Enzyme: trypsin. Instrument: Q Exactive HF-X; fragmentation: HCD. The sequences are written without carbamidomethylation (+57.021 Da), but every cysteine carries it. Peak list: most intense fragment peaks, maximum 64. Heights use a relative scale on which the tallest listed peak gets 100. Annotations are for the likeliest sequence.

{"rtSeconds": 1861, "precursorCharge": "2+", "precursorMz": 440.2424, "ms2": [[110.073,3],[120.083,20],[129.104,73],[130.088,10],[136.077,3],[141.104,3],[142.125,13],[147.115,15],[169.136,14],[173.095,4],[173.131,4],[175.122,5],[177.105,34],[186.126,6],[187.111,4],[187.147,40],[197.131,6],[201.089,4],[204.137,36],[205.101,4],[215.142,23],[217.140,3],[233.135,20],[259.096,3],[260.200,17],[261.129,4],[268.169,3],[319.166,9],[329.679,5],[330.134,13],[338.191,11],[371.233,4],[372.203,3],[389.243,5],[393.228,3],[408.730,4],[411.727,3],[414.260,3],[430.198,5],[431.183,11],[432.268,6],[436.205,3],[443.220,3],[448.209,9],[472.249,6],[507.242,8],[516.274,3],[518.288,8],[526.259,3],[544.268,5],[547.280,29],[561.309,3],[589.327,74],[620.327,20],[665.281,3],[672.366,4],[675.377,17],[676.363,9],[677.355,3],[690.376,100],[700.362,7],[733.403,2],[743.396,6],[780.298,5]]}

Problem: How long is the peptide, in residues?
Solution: Residue count: 8.

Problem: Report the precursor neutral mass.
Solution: Evaluating 2 × (m/z − 1.00728) gives 878.470 Da.

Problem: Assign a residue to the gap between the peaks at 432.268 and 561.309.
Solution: A difference of 129.041 is observed; it matches glutamate (E), residue mass 129.043.

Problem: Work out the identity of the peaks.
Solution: 147.115 (y1+), 204.137 (y2+), 319.166 (y3+), 448.209 (y4+), 547.280 (y5+), 675.377 (y6+), 338.191 (y6++), 411.727 (y7++), 205.101 (b2+), 432.268 (b4+), 561.309 (b5+), 129.104 (y1-H2O+), 130.088 (y1-NH3+), 186.126 (y2-H2O+), 187.111 (y2-NH3+), 430.198 (y4-H2O+), 431.183 (y4-NH3+), 329.679 (y6-NH3++), 414.260 (b4-H2O+), 177.105 (a2+), 472.249 (KVED internal), 120.083 (Imm-F)

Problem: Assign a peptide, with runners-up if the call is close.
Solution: GFKVEDGK
Conf.: strong, 90%
Alternatives: none

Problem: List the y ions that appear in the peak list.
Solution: y1, y2, y3, y4, y5, y6 and y7.